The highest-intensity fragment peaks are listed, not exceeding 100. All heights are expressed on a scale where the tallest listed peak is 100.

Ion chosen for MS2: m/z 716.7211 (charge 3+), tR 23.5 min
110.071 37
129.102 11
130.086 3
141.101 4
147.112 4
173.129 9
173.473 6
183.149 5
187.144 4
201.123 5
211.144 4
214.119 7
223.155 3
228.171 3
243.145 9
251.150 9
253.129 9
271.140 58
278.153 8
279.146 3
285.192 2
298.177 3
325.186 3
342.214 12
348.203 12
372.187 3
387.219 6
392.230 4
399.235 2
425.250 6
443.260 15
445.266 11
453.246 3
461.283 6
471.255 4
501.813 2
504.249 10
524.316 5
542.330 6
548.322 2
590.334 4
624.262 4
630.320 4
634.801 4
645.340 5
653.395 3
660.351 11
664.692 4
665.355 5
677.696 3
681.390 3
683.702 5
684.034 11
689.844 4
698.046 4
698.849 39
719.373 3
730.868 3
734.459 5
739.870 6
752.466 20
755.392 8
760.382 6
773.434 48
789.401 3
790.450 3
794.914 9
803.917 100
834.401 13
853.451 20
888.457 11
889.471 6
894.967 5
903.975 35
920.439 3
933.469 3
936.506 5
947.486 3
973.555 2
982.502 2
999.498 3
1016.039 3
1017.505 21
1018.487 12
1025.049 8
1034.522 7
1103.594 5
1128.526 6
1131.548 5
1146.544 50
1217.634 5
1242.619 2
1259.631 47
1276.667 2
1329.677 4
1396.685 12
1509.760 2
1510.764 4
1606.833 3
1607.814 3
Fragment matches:
110.071: immonium H
129.102: y1-H2O
130.086: y1-NH3
147.112: y1
173.129: internal TV-CO
183.149: internal PL-CO
201.123: internal TV
211.144: internal PL
223.155: internal LH-CO
251.150: internal LH
278.153: y2
298.177: internal TVP
325.186: b2-NH3
342.214: b2
348.203: internal PLH
387.219: y6^2+
425.250: b3-H2O
443.260: b3
445.266: b7^2+
501.813: b8^2+
504.249: y4
524.316: b4-H2O
542.330: b4
590.334: internal PLHLE
630.320: y10^2+
660.351: y5
683.702: y16^3+
684.034: y16^3+ iso1
689.844: y11-H2O^2+
698.849: y11^2+
719.373: internal PLHLEE
734.459: b6-H2O
752.466: b6
755.392: y12^2+
773.434: y6
794.914: y13-H2O^2+
803.917: y13^2+
853.451: y14^2+
888.457: y7
894.967: y15-H2O^2+
903.975: y15^2+
999.498: y8-H2O
1016.039: y16-H2O^2+
1017.505: y8
1025.049: y16^2+
1128.526: y9-H2O
1146.544: y9
1259.631: y10
1396.685: y11
1509.760: y12
1510.764: y12 iso1
1606.833: y13
Top hit: VK[+114.0429]TVPLHLEEDIRPEMK (confidence 0.99)
PTMs: a diglycine remnant of ubiquitin on K2; Formula: C94H158N26O29S; Monoisotopic mass: 2147.1409 Da; Precursor error: +0.3 ppm; Organism: Mus musculus; Neutral mass: 2147.141 Da

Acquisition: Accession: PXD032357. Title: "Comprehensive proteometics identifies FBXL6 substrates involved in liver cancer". Species of origin: Mus musculus. Experimental condition: material: liver tissue; health: hepatocellular carcinoma. The digest was prepared with trypsin. Run on Orbitrap Fusion, fragmented with HCD.